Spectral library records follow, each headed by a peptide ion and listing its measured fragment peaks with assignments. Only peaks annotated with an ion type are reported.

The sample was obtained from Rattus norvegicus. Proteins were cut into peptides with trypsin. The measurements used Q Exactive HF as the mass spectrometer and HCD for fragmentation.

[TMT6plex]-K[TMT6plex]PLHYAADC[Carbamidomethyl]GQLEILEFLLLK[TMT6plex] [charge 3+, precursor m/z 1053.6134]
120.082 14 immonium F
230.172 27 tag ion
376.275 95 y1
467.820 31 b4++
489.362 89 y2
549.345 29 b5++
584.872 27 b6++
587.432 49 b1
602.443 89 y3
620.388 21 b7++
677.900 38 b8++
715.533 60 y4
850.457 54 b11++
862.597 48 y5
906.995 56 b12++
971.522 100 b13++
991.646 65 y6
1028.056 74 b14++
1084.595 25 b15++
1104.727 75 y7
1149.124 30 b16++
1217.818 19 y8
1222.654 32 b17++
1346.837 35 y9
Conf.: secure, 99%

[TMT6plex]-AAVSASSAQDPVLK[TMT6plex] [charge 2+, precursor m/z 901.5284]
230.170 28 tag ion
273.215 6 a1
301.208 14 b1
372.244 17 b2
376.276 33 y1
443.323 4 a3
471.314 26 b3
489.360 21 y2
558.342 13 b4
601.390 4 a5
629.386 11 b5
685.483 100 y4
716.419 9 b6
785.439 3 b7-H2O
800.514 6 y5
803.456 6 b7
856.466 3 b8-H2O
874.479 7 b8
892.520 10 precursor-H2O++
928.563 5 y6
999.621 6 y7
1002.559 7 b9
1086.645 6 y8
1117.567 61 b10
1173.672 7 y9
1313.697 5 b12
1331.757 7 y11
1426.766 6 b13
1501.845 3 y13
Conf.: secure, 99%